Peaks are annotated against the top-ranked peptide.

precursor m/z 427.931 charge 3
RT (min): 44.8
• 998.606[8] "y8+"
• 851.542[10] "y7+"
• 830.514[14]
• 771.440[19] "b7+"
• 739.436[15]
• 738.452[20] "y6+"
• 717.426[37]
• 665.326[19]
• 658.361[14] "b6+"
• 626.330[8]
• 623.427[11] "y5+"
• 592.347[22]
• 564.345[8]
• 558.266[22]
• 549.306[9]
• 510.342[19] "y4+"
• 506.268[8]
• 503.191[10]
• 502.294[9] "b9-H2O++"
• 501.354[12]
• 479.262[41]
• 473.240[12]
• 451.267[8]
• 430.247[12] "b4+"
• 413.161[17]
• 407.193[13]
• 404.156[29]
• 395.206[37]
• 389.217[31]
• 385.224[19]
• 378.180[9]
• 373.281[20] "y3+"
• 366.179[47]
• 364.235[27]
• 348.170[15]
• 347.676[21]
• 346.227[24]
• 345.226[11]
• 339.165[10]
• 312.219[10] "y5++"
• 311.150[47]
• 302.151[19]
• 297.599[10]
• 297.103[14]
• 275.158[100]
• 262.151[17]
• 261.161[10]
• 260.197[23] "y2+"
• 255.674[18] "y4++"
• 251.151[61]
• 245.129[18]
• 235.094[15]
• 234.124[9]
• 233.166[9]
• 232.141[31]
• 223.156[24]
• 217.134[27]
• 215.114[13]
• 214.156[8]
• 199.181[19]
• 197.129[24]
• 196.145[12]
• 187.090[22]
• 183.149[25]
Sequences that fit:
1. KGPFIDLHLLK picked at isotope +1 (fairly confident, 90%)
Molecular formula: C62H101N15O14
Calculated monoisotopic mass: 1279.7652 Da
Explained intensity: 15%
Backbone bonds with an ion: 7 of 10

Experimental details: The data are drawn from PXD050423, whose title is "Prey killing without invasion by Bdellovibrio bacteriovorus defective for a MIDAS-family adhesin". The sample: organism: Escherichia coli prey with Bdellovibrio bacteriovorus predator; strain: B. bacteriovorus HD100 Δbd0875 on E. coli S17-1; material: empty bdelloplasts enriched by Percoll gradient; genotype: predator deletion of bd0875 (MIDAS adhesin). Enzymatic digestion was performed using trypsin. The spectra come from Q Exactive, and fragmentation was by HCD.